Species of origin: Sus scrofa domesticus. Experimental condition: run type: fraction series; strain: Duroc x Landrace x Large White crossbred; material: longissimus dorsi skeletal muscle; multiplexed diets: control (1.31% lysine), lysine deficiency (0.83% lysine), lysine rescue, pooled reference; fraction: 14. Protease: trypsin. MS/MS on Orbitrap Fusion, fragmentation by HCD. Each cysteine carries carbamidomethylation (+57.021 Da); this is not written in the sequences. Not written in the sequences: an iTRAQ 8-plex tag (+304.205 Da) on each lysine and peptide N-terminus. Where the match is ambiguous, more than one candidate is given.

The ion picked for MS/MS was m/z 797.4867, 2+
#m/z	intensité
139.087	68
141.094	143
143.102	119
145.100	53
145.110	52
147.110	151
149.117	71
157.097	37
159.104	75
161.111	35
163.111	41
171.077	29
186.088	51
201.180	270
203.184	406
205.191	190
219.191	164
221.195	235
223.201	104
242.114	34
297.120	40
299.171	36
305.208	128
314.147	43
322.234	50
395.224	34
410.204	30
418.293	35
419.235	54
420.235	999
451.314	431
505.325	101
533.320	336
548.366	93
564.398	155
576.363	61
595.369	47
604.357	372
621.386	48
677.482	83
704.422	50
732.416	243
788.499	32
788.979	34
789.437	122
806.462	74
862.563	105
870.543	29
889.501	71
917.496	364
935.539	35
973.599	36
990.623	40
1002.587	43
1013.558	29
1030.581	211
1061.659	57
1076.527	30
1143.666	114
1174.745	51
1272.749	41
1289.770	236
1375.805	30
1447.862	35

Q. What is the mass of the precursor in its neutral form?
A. 1592.959 Da, i.e. (m/z − 1.00728) × 2.

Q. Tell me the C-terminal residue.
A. It is lysine (K).

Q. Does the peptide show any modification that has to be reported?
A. No, none to report.

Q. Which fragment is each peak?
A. 451.314 [y1 +K] | 564.398 [y2 +L] | 677.482 [y3 +L] | 862.563 [y5 +GQ] | 990.623 [y6 +Q] | 1061.659 [y7 +A] | 1174.745 [y8 +L] | 420.235 [b1 +D] | 533.320 [b2 +L] | 604.357 [b3 +A] | 732.416 [b4 +Q] | 789.437 [b5 +G] | 917.496 [b6 +Q] | 1030.581 [b7 +L] | 1143.666 [b8 +L] | 973.599 [y6-NH3] | 1013.558 [b7-NH3] | 505.325 [a2] | 576.363 [a3] | 704.422 [a4] | 889.501 [a6] | 1002.587 [a7] | 788.979 [prec-NH3²⁺] | 186.088 [int(QG)] | 299.171 [int(GQL)] | 314.147 [int(QGQ)]

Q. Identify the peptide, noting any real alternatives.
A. {"DLAQGQLLK": 0.99}

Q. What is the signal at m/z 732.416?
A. Assignment for m/z 732.416: b4, i.e. the first 4 residues (DLAQ), charge 1+.

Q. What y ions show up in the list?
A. y1, y2, y3, y5, y6, y7 and y8.